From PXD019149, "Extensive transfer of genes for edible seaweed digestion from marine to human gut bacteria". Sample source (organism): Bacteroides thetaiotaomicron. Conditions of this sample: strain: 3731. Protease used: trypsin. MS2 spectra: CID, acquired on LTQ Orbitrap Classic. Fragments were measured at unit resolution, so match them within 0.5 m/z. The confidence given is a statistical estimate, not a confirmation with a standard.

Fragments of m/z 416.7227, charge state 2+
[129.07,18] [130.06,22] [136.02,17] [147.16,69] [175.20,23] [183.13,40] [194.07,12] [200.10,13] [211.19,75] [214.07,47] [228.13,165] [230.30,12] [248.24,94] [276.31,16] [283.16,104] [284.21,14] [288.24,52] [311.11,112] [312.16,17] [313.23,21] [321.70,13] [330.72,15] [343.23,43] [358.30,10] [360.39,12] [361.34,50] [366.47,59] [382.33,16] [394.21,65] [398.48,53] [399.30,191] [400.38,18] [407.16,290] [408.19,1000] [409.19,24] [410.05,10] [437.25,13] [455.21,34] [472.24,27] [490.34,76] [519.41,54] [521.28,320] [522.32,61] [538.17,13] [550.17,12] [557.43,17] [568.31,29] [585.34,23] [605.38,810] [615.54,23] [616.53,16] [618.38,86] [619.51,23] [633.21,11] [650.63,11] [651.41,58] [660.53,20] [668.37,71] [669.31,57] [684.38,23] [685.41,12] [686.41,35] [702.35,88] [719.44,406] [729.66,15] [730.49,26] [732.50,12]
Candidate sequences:
1. LNDELTK	very high, 99%
PTMs: none
Elemental formula: C35H61N9O14
Mass error: -3.5 ppm
Intensity explained: 59%
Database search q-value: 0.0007
Neutral mass: 831.431 Da
Order not fixed by the main ion series: none
Assignments: [(408.19, "parent-H2O++"), (605.38, "y5"), (719.44, "y6"), (228.13, "b2"), (248.24, "y2"), (702.35, "y6-NH3"), (490.34, "y4"), (211.19, "b2-NH3"), (668.37, "b6-H2O"), (147.16, "y1"), (361.34, "y3"), (343.23, "b3"), (686.41, "b6"), (455.21, "b4-NH3"), (568.31, "b5-NH3"), (472.24, "b4"), (585.34, "b5"), (130.06, "y1-NH3")]